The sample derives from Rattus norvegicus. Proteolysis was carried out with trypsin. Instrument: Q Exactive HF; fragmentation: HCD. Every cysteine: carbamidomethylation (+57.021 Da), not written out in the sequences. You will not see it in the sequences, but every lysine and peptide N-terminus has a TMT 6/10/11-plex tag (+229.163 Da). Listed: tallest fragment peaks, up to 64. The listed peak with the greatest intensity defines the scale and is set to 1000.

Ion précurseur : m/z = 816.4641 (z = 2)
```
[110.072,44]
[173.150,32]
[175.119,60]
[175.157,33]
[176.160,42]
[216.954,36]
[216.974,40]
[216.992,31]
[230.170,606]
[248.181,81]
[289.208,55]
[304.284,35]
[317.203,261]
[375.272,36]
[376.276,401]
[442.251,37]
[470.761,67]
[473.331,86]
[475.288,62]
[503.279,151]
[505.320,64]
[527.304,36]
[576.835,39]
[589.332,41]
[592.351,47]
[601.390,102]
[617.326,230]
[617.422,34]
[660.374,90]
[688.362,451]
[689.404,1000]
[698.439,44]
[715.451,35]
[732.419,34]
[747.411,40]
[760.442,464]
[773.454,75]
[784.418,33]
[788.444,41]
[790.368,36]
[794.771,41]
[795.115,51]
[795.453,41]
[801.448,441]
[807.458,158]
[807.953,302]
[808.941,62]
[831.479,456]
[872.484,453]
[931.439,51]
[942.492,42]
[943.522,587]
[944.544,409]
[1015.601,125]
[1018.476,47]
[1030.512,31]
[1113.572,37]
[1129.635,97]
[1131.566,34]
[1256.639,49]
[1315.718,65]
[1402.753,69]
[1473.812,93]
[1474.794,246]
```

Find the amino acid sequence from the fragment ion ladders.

The precursor, m/z 816.4641 with charge state 2+, has neutral mass 1630.914 Da.

y series, reading in from the C-terminus, initial value water plus a proton (19.018):
y1 376.276: +357.258 = K(+229.16)
y2 505.320: +129.044 = E
y3 592.351: +87.031 = S
y4 689.404: +97.053 = P
y5 760.442: +71.038 = A
y6 831.479: +71.037 = A
y8 1015.601: +184.122 = a mass that would fit A + L/I
y9 1129.635: +114.034 = N
y10 1315.718: +186.083 = W
From the last y ion up to MH+: 316.20 = S with the terminal +229.16

b ladder from the N-terminus, baseline proton = 1.007:
b1 317.203: +316.196 = S with the terminal +229.16
b2 503.279: +186.076 = W
b3 617.326: +114.047 = N
b4 688.362: +71.036 = A
b5 801.448: +113.086 = L/I
b6 872.484: +71.036 = A
b7 943.522: +71.038 = A
b ion 1256.639: +313.117 = a gap (residues unknown)
From the end of the b ladder to the whole peptide (MH+, less water): 357.27 = K(+229.16)

Assigned peptide SWNALAAPSEK, theoretical mass 1630.908 Da. Caveat: nothing in these steps tells L from I.

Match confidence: very high
Matched peaks: 230.170 tag ion, 289.208 a1+, 317.203 b1+, 376.276 y1+, 475.288 a2+, 503.279 b2+, 505.320 y2+, 589.332 a3+, 592.351 y3+, 617.326 b3+, 688.362 b4+, 689.404 y4+, 760.442 y5+, 773.454 a5+, 784.418 b5-NH3+, 801.448 b5+, 807.458 parent-H2O++, 807.953 parent-NH3++, 831.479 y6+, 872.484 b6+, 943.522 b7+, 1015.601 y8+, 1129.635 y9+, 1256.639 b10+, 1315.718 y10+